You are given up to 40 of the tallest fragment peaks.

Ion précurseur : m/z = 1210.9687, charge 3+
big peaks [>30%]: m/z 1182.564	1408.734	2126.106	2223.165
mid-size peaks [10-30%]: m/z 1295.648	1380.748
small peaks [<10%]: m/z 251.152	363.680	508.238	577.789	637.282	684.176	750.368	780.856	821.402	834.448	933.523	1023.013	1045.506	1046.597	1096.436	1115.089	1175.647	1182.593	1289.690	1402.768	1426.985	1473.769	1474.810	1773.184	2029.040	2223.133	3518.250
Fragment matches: {"y7": 834.448, "y8 +V": 933.523, "y9 +L": 1046.597, "y10 +E": 1175.647, "y11 +N": 1289.690, "y12 +L": 1402.768, "y18": 2029.040, "y19 +P": 2126.106, "y20 +P": 2223.165, "b9": 1045.506, "b10 +H": 1182.564, "b11 +L": 1295.648, "b12 +L": 1408.734, "b18^2": 1023.013, "internal HL": 251.152, "internal PPPSE": 508.238, "internal PPPSEE": 637.282}
First choice: [Carbamidomethyl]-SGNTFRPEVHLLPPPSEELALNELVTLTC[Carbamidomethyl]LAR (30%); or SGNTFRPE[Carbamidomethyl]VHLLPPPSEELALNELVTLTC[Carbamidomethyl]LAR (5%)
Precursor neutral mass: 3629.884 Da

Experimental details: The sample analysed here came from Homo sapiens. Conditions of this sample: material: cerebrospinal fluid. Protease for the digest: trypsin. The data come from Q Exactive. Note that fragments of known charge are reported as if singly charged.